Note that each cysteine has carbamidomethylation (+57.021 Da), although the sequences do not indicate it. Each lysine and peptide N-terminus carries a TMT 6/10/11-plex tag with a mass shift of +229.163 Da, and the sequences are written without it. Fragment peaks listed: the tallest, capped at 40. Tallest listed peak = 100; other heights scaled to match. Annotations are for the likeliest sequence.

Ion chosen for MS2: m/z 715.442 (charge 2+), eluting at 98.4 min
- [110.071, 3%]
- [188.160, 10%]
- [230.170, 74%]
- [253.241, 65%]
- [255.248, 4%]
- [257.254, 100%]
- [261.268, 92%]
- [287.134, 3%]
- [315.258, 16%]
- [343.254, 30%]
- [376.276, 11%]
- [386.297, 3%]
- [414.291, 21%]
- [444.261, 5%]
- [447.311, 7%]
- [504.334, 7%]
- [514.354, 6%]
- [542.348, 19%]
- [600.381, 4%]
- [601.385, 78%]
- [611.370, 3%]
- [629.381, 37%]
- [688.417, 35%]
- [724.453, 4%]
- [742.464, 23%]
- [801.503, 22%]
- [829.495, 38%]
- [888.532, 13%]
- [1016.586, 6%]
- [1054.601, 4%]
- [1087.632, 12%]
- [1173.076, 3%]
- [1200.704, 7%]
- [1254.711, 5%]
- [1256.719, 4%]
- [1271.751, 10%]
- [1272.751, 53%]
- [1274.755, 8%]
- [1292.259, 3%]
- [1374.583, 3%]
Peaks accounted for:
376.276,y1
447.311,y2
504.334,y3
601.385,y4
688.417,y5
801.503,y6
888.532,y7
1016.586,y8
1087.632,y9
343.254,b1
414.291,b2
542.348,b3
629.381,b4
742.464,b5
829.495,b6
1054.601,b9
611.370,b4-H2O
724.453,b5-H2O
315.258,a1
386.297,a2
514.354,a3
287.134,AQS internal
230.170,cleaved tag
Matches:
- LAQSLSPGAK (99%)
PTMs: only the fixed ones | Theoretical neutral mass: 1428.8706 Da | Share of listed intensity explained: 55% | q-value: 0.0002 | Measured neutral mass: 1428.869 Da | Stretches of unproven order: none

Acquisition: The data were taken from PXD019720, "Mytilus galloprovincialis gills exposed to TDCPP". Sample source (organism): Mytilus galloprovincialis. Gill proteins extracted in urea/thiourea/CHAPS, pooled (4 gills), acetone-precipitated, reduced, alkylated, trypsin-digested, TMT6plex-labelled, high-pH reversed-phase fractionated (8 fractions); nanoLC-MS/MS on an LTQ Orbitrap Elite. Conditions of this sample: run type: fraction series; material: gills; mixed conditions: control, solvent control (acetone) and TDCPP 10 µg/L at 7 and 28 days; extract: high pH reversed-phase peptide fraction; fraction: fraction 7. Protease: trypsin. Analysis was carried out on LTQ Orbitrap Elite.